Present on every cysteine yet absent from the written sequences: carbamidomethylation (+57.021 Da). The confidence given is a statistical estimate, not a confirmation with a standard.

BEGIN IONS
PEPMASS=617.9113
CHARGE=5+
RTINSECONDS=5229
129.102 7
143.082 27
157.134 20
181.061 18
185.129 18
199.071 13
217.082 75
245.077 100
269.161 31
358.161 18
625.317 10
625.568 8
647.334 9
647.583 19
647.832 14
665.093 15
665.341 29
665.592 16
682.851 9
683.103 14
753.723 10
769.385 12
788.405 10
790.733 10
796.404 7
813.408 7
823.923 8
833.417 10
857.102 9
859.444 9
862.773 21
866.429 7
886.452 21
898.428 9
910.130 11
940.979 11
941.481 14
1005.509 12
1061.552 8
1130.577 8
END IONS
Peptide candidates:
- DELAAAQQHLQASEQRVAQLEEENKHL [strong, 90%]
Theoretical neutral mass: 3084.5225 Da | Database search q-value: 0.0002 | Species: Trichoplusia ni | Stretches of unproven order: D1-E2, A6-Q7, L10-Q11, A12-L20, E22-K25, H26-L27
Ion assignments: 143.082 is AA internal, 157.134 is LA-CO internal, 185.129 is LA internal, 217.082 is a2, 245.077 is b2, 269.161 is y2, 358.161 is b3, 753.723 is y19^3, 769.385 is y6, 796.404 is y20^3, 862.773 is y22^3, 886.452 is y23^3, 898.428 is y7, 910.130 is y24^3, 940.979 is y16^2, 941.481 is y16^2 isotope, 1061.552 is y18^2

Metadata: Sample source (organism): Trichoplusia ni. Recorded for this sample: strain: High Five cells; material: purified recombinant human UBR4/KCMF1/CALM1 complex with copurified insect proteins; extract: HisTrap affinity and size-exclusion purification. Proteolysis was carried out with Asp-N. Spectra from Orbitrap Exploris 480, fragmentation method HCD.